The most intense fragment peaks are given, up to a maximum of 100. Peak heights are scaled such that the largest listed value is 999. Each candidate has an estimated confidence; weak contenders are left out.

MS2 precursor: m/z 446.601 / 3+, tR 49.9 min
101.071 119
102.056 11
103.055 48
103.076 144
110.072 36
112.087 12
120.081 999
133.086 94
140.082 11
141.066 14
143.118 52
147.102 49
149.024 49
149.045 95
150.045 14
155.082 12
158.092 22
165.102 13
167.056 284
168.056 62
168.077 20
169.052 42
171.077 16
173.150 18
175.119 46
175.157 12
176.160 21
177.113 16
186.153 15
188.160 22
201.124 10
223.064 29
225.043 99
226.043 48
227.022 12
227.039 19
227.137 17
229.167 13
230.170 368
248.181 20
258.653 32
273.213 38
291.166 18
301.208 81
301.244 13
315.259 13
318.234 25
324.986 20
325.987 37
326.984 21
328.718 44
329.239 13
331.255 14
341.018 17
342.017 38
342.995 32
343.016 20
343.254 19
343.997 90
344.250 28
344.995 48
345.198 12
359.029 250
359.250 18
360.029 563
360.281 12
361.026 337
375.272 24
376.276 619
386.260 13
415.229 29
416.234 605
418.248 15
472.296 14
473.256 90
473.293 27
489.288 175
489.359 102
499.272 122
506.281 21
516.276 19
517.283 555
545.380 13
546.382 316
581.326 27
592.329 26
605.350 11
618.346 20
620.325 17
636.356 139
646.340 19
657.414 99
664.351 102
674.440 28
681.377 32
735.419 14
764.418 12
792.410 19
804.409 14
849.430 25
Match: (tmt)-ADTFQGLK(tmt)
Estimated probability: 0.99
Formula: C55[13C]8H102N12[15N]2O17
Matched intensity: 56%
Cleavages seen: 7 of 7
Observed mass: 1336.781 Da
Order not shown by the fragments: none
Fragment ions: 101.071 imm. Q, 120.081 imm. F, 230.170 cleaved tag, 273.213 a1, 301.208 b1, 359.250 y1-NH3, 376.276 y1, 416.234 b2, 489.288 a3, 489.359 y2, 499.272 b3-H2O, 517.283 b3, 546.382 y3, 636.356 a4, 646.340 b4-H2O, 657.414 y4-NH3, 664.351 b4, 674.440 y4, 764.418 a5, 792.410 b5, 849.430 b6

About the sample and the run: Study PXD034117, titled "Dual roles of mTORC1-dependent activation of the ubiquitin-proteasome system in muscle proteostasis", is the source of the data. The sample was sourced from Mus musculus. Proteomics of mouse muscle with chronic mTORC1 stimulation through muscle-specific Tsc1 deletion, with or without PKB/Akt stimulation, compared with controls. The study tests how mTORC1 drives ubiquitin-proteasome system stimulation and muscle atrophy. Sample details: material: skeletal muscle. Protease for the digest: trypsin. Run on Q Exactive HF.